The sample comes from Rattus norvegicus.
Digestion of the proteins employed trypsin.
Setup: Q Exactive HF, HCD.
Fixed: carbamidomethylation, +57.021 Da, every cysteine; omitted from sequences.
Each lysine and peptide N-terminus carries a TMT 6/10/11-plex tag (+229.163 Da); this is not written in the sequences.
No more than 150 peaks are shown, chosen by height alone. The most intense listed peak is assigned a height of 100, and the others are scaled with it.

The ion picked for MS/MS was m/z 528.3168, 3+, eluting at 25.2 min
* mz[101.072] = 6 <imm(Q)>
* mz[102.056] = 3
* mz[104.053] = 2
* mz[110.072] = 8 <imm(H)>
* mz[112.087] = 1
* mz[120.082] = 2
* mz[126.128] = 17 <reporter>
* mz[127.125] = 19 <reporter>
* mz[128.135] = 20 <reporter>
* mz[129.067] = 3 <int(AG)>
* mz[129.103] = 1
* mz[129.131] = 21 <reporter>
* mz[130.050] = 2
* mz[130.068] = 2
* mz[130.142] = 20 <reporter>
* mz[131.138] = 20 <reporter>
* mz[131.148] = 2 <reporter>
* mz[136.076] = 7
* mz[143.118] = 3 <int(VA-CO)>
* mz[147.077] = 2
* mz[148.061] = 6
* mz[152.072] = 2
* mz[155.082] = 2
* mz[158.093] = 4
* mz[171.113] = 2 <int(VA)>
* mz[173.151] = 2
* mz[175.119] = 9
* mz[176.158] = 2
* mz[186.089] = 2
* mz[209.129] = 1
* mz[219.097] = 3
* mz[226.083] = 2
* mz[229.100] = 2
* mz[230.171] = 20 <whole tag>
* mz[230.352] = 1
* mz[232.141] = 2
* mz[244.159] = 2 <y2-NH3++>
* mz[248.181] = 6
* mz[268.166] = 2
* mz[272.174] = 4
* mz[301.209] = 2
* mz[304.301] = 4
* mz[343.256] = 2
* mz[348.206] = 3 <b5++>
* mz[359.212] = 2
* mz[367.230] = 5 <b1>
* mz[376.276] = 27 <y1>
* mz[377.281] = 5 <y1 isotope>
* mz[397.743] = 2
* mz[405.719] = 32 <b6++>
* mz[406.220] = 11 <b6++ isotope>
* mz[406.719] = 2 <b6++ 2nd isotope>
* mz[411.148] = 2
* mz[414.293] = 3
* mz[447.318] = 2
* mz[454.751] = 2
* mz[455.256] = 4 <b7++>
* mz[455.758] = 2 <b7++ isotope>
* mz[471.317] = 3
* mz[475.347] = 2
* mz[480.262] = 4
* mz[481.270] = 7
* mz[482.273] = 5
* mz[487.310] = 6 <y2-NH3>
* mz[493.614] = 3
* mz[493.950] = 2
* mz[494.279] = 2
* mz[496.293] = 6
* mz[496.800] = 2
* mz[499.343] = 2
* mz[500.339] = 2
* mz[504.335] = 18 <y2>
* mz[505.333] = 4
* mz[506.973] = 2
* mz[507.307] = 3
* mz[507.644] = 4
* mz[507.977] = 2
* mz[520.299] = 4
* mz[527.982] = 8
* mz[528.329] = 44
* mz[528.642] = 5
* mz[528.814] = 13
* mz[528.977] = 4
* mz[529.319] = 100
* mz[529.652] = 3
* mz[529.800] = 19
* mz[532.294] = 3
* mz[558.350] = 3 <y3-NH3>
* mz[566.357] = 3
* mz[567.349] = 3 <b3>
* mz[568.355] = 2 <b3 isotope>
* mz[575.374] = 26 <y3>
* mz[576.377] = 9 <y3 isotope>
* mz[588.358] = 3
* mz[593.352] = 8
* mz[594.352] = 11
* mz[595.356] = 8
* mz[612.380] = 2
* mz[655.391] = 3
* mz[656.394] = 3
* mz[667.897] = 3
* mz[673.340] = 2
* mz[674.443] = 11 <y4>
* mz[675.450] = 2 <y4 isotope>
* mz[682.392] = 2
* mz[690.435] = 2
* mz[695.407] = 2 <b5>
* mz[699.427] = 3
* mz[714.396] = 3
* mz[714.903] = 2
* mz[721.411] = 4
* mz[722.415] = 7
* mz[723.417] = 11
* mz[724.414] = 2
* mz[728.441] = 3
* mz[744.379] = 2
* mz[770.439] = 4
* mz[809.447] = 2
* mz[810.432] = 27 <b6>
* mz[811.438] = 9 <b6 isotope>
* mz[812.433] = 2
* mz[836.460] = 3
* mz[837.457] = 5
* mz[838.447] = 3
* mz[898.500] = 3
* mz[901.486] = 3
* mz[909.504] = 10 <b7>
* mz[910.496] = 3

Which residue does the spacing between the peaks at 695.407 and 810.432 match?
Observed 115.025, residue mass 115.027, matched to aspartate (D).

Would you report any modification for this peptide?
No, none to report.

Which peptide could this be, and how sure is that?
HLSAGDVVAQK
ID confidence: very high, 99%

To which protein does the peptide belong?
Polypeptide N-acetylgalactosaminyltransferase 10 (Galnt10, Q925R7), residues 414 to 424.

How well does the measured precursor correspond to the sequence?
Computed m/z 528.3154, giving +2.6 ppm error.

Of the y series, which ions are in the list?
y1, y2, y3 and y4.